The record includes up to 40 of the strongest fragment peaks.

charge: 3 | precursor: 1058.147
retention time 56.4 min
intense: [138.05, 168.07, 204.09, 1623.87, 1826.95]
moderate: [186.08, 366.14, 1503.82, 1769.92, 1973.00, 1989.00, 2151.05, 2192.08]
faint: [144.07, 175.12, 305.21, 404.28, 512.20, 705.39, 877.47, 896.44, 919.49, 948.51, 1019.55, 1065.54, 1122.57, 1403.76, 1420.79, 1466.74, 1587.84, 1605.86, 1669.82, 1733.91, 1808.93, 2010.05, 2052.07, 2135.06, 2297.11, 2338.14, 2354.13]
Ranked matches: {"[TMTpro]-VWDTAAALNR plus an N-glycan near 1752 Da; its composition is open": "90%"}
Marked peaks: HexNAc fragment 138.05, HexNAc 204.09, Y1 1623.87, Y2 1826.95, HexNAc-2H2O 168.07, HexNAc-H2O 186.08, HexHexNAc 366.14, Y3 1989.00, Y4 2151.05, HexNAc fragment 144.07, b(1) 404.28, Y0 1420.79, b(3) 705.39, b(6) 948.51, b(7) 1019.55, whole tag 305.21, y(1) 175.12, b(5) 877.47

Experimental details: Origin (species): Rattus norvegicus. Sample conditions: material: hippocampus; time: aged (70 weeks old at start); tmt mix: ethanol gavage and water gavage rats; fraction: 3. Cleavage enzyme: trypsin. Note that the instrument was Q Exactive HF.